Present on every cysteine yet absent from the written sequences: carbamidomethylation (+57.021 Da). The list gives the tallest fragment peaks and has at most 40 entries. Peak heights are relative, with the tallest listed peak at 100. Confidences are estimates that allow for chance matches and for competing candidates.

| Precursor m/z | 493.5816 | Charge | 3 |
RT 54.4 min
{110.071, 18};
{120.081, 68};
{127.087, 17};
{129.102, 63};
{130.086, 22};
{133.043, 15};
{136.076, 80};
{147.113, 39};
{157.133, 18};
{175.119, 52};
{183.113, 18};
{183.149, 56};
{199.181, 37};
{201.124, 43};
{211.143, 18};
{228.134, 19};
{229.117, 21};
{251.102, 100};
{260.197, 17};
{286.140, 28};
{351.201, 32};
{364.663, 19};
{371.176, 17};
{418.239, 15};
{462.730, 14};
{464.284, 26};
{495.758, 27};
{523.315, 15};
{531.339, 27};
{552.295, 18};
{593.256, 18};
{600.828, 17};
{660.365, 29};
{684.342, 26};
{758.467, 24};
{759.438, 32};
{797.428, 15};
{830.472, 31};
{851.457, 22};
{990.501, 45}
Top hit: DYPLCAVELKDR (99%)
Modifications: only the fixed ones; Calculated mass: 1477.7235 Da; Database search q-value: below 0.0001; Protein: Nicastrin (DPMN_001821, A0A9D4MKG8); Residues: 156-167; Order not fixed by the main ion series: D1-Y2, E8-L9, K10-D11
Peak labels:
175.119: y1
418.239: y3
660.365: y5
759.438: y6
830.472: y7
990.501: y8
495.758: y8(2+)
552.295: y9(2+)
600.828: y10(2+)
251.102: a2
371.176: int(PLC)
133.043: imm C(cam)
136.076: imm Y

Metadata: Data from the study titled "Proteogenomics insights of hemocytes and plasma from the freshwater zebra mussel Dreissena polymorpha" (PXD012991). Source organism: Dreissena polymorpha. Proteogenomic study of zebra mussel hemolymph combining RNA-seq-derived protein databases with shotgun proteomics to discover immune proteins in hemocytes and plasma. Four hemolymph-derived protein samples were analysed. Cleavage enzyme: trypsin. The instrument used was Q Exactive.